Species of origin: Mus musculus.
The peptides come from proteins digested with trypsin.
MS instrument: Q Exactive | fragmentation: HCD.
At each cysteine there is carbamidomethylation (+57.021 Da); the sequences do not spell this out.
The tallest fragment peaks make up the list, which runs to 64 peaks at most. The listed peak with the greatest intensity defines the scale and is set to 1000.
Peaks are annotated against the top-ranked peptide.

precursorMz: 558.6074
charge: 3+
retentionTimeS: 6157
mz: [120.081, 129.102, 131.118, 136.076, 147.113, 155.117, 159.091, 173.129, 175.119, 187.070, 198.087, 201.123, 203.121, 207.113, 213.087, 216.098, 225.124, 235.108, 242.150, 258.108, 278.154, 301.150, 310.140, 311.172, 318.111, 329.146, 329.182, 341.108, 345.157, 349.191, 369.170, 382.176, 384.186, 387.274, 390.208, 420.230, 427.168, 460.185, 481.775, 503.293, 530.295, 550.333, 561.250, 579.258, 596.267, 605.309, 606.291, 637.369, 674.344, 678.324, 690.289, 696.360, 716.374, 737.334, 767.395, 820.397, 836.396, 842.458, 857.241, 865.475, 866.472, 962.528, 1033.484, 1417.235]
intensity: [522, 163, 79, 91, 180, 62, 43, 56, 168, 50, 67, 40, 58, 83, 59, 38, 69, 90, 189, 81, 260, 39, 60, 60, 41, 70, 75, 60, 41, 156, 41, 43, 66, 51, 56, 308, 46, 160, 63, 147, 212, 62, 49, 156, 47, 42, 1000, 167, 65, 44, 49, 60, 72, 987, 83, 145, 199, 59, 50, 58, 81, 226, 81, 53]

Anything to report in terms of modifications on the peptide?
Modifications to report: none.

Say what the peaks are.
imm(F) (120.081) | y1-H2O (129.102) | y1 (147.113) | internal TV-CO (173.129) | internal GE (187.070) | internal QS-H2O (198.087) | internal TV (201.123) | internal SF-CO (207.113) | internal QS (216.098) | b2-NH3 (225.124) | internal SF (235.108) | b2 (242.150) | internal GEA (258.108) | y2 (278.154) | b3-H2O (311.172) | internal MGE (318.111) | internal GEAA (329.146) | b3 (329.182) | y3 (349.191) | y7++ (369.170) | internal SFF (382.176) | y4 (420.230) | b5-H2O (605.309) | y6 (606.291) | y7 (737.334) | b8-H2O (820.397) | y8 (836.396) | y11-H2O (1033.484)

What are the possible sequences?
#1 LQSFFGGTVMGEAAMK, 99%